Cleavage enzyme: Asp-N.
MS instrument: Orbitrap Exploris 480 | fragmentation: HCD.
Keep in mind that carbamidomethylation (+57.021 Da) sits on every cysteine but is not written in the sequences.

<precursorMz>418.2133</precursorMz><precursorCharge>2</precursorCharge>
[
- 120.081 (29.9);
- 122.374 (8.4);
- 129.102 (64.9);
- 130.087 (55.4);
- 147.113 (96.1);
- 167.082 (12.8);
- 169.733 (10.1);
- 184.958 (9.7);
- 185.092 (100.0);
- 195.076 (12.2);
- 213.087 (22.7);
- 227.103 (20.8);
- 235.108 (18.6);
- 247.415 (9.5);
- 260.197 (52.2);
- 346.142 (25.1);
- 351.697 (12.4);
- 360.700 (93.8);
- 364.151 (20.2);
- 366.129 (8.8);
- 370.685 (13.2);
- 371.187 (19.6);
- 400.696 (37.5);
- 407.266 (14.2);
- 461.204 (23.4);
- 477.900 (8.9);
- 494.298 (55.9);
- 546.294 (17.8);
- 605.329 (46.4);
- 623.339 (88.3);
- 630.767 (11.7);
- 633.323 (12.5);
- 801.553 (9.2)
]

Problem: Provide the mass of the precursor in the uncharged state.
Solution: With 1.00728 as the proton mass, (m/z − 1.00728) × 2 = 834.412 Da.

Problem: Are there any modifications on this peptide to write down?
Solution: Modifications to report: none.

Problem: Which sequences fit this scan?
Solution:
1. DPESFLK (high, 99%)

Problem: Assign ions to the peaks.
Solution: 147.113 y(1) +K, 260.197 y(2) +L, 407.266 y(3) +F, 494.298 y(4) +S, 623.339 y(5) +E, 360.700 y(6) 2+ +P, 213.087 b(2) +DP, 129.102 y(1)-H2O, 130.087 y(1)-NH3, 605.329 y(5)-H2O, 351.697 y(6)-H2O 2+, 195.076 b(2)-H2O, 185.092 a(2), 227.103 internal-PE, 235.108 internal-SF, 346.142 internal-ESF-H2O, 364.151 internal-ESF, 461.204 internal-PESF, 120.081 imm(F)

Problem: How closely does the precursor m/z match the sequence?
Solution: The calculated m/z is 418.2134, so the error is -0.3 ppm.

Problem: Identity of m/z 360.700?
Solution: m/z 360.700 represents y(6) 2+, namely the last 6 residues (PESFLK), charge 2+.